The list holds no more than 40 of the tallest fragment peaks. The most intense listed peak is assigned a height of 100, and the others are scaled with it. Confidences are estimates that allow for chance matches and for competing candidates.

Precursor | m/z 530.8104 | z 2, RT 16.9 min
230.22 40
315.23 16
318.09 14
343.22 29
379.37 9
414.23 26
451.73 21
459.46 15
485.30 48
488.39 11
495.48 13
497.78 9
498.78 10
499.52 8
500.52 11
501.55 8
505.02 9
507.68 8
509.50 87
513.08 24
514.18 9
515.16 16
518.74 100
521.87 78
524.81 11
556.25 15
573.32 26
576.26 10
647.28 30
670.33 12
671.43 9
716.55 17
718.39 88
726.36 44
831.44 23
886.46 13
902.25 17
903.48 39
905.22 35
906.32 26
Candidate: [+229.1629]-LAAAK[+42.0106]C[+57.0215]R 90% / [+229.1629]-IAAAK[+42.0106]C[+57.0215]R 10%
I/L variants: identical fragment masses.
PTMs: a TMT 6/10/11-plex tag on the N-terminus, acetylation on K5 and carbamidomethylation on C6
Calculated monoisotopic mass: 1059.6062 Da
Cleavages seen: 6 of 6
Ions assigned, assuming the first:
a1	315.23
y2-NH3	318.09
b1	343.22
b2	414.23
b3	485.30
prec-H2O^2+	521.87
b4	556.25
y4	576.26
y5	647.28
y6	718.39
b5	726.36
b6	886.46

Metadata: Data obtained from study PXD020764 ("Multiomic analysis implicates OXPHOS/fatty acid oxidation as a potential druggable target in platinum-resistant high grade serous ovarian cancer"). Biological source: Homo sapiens. Recorded for this sample: material: cells; health: high grade serous ovarian cancer; extract: acetyl-lysine peptide enrichment (acetylome); multiplexed conditions: cell line pairs (platinum-sensitive and resistant), carboplatin 8 h, 24 h or vehicle, plus bridge channel. Proteolysis: trypsin. Recorded with CID fragmentation (instrument: Orbitrap Fusion). MS2 resolution: low (0.5 m/z tolerance).